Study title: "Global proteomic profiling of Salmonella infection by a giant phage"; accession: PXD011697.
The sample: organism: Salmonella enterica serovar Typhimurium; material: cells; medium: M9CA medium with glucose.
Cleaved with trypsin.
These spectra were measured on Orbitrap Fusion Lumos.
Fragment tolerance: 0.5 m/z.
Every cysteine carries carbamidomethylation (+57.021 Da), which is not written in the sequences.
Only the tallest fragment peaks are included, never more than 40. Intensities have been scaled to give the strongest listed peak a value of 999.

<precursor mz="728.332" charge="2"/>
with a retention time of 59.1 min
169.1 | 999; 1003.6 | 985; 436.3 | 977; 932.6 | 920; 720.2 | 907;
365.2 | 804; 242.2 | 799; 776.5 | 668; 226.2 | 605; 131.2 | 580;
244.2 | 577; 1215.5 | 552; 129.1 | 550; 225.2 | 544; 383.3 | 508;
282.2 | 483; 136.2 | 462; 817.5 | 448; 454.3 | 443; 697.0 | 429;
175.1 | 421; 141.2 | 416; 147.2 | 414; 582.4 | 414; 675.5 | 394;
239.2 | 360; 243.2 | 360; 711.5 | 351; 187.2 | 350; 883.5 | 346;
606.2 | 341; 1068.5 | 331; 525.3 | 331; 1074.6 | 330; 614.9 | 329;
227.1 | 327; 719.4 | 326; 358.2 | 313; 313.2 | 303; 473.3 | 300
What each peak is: y1 +K = 147.2 | y2 +P = 244.2 | y3 +N = 358.2 | y4 +D = 473.3 | b2 +LQ = 242.2 | y1-H2O = 129.1 | y2-H2O = 226.2 | b2-NH3 = 225.2 | Y immonium = 136.2
Best hit: LQFNAYMDDNPK [firm]
PTMs: none
Formula: C64H94N16O21S
Monoisotopic mass: 1454.6500 Da
Bond coverage: 5 of 11
Observed mass: 1454.649 Da